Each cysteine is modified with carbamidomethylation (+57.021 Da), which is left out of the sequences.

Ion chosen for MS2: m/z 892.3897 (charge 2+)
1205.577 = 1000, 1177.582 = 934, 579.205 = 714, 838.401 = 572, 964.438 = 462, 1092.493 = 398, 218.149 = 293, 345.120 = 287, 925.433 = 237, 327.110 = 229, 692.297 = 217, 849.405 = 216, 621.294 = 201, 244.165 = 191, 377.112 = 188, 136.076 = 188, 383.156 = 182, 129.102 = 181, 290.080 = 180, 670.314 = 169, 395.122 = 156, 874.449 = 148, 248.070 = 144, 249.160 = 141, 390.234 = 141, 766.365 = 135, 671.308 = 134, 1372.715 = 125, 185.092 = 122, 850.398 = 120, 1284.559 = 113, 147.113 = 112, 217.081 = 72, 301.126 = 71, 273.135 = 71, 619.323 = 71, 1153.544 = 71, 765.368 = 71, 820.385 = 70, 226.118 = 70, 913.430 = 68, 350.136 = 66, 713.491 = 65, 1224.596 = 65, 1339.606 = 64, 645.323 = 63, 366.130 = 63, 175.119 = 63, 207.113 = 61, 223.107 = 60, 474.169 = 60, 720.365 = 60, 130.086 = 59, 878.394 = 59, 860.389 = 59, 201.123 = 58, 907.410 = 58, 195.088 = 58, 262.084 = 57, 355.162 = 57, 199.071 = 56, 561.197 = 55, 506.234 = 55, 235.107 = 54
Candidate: RYADLTEDQLPSCES
ID confidence: confident, 99%
PTMs: only the fixed ones; Precursor mass error: -4.6 ppm; Explained intensity: 50%; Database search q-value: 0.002; Neutral mass: 1782.765 Da; Peptide ends: one end was not made by the enzyme
Peaks accounted for:
1205.577 = 1000 [b10], 1177.582 = 934 [a10], 579.205 = 714 [y5], 838.401 = 572 [unknown], 964.438 = 462 [b8], 1092.493 = 398 [b9], 218.149 = 293 [unknown], 345.120 = 287 [internal PSC], 925.433 = 237 [unknown], 327.110 = 229 [internal PSC-H2O], 692.297 = 217 [y6], 849.405 = 216 [b7], 621.294 = 201 [unknown], 244.165 = 191 [unknown], 377.112 = 188 [y3-H2O], 136.076 = 188 [immonium Y], 383.156 = 182 [unknown], 129.102 = 181 [unknown], 290.080 = 180 [unknown], 670.314 = 169 [unknown], 395.122 = 156 [y3], 874.449 = 148 [unknown], 248.070 = 144 [unknown], 249.160 = 141 [unknown], 390.234 = 141 [unknown], 766.365 = 135 [unknown], 671.308 = 134 [unknown], 1372.715 = 125 [unknown], 185.092 = 122 [unknown], 850.398 = 120 [unknown], 1284.559 = 113 [unknown], 147.113 = 112 [unknown], 217.081 = 72 [y2-H2O], 301.126 = 71 [unknown], 273.135 = 71 [unknown], 619.323 = 71 [b5], 1153.544 = 71 [unknown], 765.368 = 71 [unknown], 820.385 = 70 [unknown], 226.118 = 70 [unknown], 913.430 = 68 [unknown], 350.136 = 66 [internal YAD], 713.491 = 65 [unknown], 1224.596 = 65 [unknown], 1339.606 = 64 [unknown], 645.323 = 63 [unknown], 366.130 = 63 [unknown], 175.119 = 63 [unknown], 207.113 = 61 [unknown], 223.107 = 60 [unknown], 474.169 = 60 [unknown], 720.365 = 60 [b6], 130.086 = 59 [unknown], 878.394 = 59 [unknown], 860.389 = 59 [unknown], 201.123 = 58 [unknown], 907.410 = 58 [unknown], 195.088 = 58 [unknown], 262.084 = 57 [unknown], 355.162 = 57 [unknown], 199.071 = 56 [unknown], 561.197 = 55 [y5-H2O], 506.234 = 55 [b4], 235.107 = 54 [unknown]

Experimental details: Source organism: Homo sapiens. Sample details: strain: A549; material: cells; extract: PGAM1 immunoprecipitate, in-gel digest. The proteins underwent trypsin digestion. The instrument in this experiment was Q Exactive HF; ions were fragmented by HCD.